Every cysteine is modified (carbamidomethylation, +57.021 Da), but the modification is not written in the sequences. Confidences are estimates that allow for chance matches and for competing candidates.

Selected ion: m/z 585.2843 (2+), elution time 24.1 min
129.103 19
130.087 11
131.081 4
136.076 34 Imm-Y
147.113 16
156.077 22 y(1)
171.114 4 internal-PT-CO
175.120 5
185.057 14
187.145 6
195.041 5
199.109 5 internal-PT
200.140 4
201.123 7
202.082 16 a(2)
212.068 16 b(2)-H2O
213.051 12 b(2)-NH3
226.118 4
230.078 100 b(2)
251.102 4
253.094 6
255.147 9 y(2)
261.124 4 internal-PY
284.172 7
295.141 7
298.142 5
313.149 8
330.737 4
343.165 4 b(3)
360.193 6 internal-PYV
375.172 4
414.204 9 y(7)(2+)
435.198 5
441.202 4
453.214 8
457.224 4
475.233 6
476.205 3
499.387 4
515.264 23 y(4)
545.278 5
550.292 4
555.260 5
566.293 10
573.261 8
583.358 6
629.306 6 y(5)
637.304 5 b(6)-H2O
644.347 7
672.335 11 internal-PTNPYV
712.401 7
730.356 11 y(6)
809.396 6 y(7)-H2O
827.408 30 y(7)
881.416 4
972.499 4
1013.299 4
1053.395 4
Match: DNLPTNPYVH 99%
Modifications: none | Molecular formula: C52H76N14O17 | Theoretical neutral mass: 1168.5513 Da | Precursor mass error: +2.4 ppm | Share of listed intensity explained: 58% | Bonds covered: 7 of 9 | Precursor neutral mass: 1168.554 Da | Specificity: one end was not made by the enzyme | Stretches of unproven order: D1-N2, P7-Y8

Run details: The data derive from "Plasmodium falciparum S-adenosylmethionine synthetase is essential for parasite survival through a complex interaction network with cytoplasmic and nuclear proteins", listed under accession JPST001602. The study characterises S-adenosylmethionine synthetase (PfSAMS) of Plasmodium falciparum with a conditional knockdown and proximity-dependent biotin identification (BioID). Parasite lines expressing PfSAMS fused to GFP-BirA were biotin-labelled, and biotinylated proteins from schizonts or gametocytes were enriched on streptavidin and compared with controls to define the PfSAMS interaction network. The sample: organism: Plasmodium falciparum; strain: NF54; extract: streptavidin pull-down of biotinylated proteins; method: nanoLC-MS/MS Orbitrap Exploris 480 DDA positive mode. For digestion, trypsin was used. MS/MS fragmentation: HCD.